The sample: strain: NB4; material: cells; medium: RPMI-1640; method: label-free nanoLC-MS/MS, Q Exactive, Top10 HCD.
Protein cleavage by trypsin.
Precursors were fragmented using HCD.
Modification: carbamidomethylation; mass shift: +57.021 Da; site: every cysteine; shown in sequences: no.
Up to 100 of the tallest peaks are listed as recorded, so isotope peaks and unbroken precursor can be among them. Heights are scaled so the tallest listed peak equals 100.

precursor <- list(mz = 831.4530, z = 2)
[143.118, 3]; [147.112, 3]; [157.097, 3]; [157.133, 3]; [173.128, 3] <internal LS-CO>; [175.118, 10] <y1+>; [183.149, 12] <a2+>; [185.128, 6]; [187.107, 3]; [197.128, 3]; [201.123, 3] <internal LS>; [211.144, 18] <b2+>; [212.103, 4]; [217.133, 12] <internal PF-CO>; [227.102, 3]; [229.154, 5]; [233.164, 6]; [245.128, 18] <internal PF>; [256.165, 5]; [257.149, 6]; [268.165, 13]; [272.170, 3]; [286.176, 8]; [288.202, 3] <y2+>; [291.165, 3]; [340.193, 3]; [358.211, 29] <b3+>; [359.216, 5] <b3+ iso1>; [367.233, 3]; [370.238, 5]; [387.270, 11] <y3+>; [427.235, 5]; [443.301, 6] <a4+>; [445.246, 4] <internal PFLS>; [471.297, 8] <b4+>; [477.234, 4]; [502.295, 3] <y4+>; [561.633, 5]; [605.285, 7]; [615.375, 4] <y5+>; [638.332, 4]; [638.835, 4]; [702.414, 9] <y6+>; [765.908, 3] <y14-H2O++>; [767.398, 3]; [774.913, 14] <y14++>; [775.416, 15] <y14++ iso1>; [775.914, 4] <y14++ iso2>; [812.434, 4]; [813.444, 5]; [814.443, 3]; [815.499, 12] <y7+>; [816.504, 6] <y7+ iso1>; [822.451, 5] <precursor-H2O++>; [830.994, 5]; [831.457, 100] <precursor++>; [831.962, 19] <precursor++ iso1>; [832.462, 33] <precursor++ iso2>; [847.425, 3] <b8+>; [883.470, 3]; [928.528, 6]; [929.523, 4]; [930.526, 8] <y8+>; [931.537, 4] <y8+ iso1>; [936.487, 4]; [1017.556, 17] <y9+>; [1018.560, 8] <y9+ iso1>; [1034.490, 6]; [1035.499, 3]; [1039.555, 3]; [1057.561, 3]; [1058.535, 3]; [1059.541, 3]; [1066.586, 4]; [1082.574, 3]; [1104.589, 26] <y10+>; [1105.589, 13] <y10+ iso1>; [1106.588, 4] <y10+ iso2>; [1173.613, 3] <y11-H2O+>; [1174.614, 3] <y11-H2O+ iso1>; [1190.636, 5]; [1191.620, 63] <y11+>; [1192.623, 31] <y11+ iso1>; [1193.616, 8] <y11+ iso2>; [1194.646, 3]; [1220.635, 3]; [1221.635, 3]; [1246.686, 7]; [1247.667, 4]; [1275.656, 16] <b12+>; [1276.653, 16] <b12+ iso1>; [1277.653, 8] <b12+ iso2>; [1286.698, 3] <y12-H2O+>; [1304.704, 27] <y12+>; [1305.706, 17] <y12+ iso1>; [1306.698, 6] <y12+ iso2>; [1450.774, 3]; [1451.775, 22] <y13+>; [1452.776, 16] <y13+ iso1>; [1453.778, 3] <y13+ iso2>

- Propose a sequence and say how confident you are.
  1. LPFLSSSN[+0.9840]LSLDVLR [fairly high]

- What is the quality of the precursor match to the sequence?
  The deviation from the calculated m/z of 831.4591 is -7.3 ppm.

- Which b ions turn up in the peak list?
  b2, b3, b4, b8 and b12.

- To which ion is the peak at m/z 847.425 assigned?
  Ion b8+ is the peak at m/z 847.425: the first 8 residues (LPFLSSSN), charge 1+.